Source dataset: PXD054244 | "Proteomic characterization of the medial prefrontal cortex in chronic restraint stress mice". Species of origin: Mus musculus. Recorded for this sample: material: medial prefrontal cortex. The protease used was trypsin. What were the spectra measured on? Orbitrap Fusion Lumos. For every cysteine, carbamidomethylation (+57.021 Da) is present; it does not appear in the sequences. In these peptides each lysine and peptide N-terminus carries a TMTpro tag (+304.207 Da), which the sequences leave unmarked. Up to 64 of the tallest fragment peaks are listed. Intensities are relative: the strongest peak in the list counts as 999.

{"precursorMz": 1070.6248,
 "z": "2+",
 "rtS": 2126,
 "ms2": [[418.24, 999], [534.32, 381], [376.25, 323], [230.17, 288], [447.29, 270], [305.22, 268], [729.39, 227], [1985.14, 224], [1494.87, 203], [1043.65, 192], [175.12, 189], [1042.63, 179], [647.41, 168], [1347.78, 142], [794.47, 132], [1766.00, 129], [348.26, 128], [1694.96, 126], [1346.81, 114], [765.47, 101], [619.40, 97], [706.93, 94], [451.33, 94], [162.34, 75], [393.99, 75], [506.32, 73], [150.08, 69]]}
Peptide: AASIFGGAKPVDTAAR
Conf.: 0.99
Mods: only the fixed ones
Monoisotopic mass: 2139.2297 Da
Mass error: +2.5 ppm
Bonds covered: 8 of 15
Taxon: Mus musculus
Residues the ladder does not order: G6-K9, P10-D12, T13-A15
Peak identities: 175.12 = y1; 418.24 = y4; 729.39 = y7; 376.25 = b1; 447.29 = b2; 534.32 = b3; 647.41 = b4; 794.47 = b5; 348.26 = a1; 506.32 = a3; 305.22 = whole tag